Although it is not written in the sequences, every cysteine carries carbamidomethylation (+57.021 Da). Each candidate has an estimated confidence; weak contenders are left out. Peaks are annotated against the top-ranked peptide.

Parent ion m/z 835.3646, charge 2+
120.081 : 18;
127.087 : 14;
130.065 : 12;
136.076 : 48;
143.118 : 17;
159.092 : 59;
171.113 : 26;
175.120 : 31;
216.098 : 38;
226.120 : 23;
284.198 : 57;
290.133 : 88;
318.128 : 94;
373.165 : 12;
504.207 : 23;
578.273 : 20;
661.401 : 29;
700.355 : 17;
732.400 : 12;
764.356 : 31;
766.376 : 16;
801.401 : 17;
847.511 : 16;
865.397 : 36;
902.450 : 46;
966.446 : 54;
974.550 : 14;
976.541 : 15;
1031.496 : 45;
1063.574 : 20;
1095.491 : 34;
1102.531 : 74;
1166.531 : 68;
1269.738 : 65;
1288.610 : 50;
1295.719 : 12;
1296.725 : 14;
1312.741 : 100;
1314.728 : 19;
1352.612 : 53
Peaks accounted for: 159.092 is Imm-W, 175.120 is y1, 290.133 is a2, 318.128 is b2, 373.165 is int(WW), 504.207 is b3, 578.273 is y4, 700.355 is y5-CH4SO, 764.356 is y5, 801.401 is y6-CH4SO, 865.397 is y6, 902.450 is y7-CH4SO, 966.446 is y7, 1031.496 is y8-CH4SO, 1095.491 is y8, 1102.531 is y9-CH4SO, 1166.531 is y9, 1288.610 is y10-CH4SO, 1352.612 is y10
Possible peptides:
1. MWWAETTWQM(+15.99)QR [99%]
Mods: oxidation on M10
Matched intensity: 59%
Bond coverage: 8 of 11
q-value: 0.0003
Source protein: Phosphoribosylformylglycinamidine synthase (purL, A0AAW6NS04)
Residues: 983-994
Neutral mass: 1668.715 Da

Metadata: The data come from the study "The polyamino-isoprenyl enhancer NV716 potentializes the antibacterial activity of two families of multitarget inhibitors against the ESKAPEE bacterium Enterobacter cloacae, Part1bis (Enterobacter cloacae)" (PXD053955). The analysed material came from Enterobacter cloacae. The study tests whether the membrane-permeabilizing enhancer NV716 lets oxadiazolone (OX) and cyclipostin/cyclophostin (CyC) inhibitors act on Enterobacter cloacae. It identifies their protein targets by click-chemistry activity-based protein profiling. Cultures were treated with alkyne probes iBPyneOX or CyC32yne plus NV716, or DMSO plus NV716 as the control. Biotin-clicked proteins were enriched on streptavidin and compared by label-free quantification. Experimental condition: strain: ATCC 23355; material: cell lysate; extract: streptavidin enrichment of click-labelled proteins. Proteolysis: trypsin. Data acquired on Q Exactive Plus. Processing: isotope clusters collapsed and converted to charge 1; other peaks left as measured.